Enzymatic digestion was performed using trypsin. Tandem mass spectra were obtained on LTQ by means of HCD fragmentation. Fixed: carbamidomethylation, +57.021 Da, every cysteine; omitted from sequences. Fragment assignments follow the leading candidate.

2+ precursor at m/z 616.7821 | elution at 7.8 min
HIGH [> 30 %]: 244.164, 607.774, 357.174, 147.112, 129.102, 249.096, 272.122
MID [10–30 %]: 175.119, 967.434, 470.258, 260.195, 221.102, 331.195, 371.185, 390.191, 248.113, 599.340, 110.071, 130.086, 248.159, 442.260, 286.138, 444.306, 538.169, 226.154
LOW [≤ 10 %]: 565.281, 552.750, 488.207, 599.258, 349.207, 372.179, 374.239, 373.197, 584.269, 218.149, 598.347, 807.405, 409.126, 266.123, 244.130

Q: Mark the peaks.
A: prec-H2O++ at 607.77; y1+ at 147.11; y1-H2O+ at 129.10; b2-NH3+ at 249.10; y8+ at 967.43; y3-H2O+ at 331.20; b2-H2O+ at 248.11; H immonium at 110.07; y1-NH3+ at 130.09; y2+ at 248.16; b4-NH3+ at 538.17; y5+ at 565.28; y9++ at 552.75; y3+ at 349.21; y7+ at 807.41; b3-NH3+ at 409.13; b2+ at 266.12

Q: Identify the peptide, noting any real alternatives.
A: QHCELSETTK
Confidence: very high, 99%
Competing matches: none found

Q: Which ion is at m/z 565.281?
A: You are looking at y5+ at m/z 565.281, which corresponds to the last 5 residues (SETTK), charge 1+.

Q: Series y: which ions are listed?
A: y1, y2, y3, y5, y7, y8 and y9.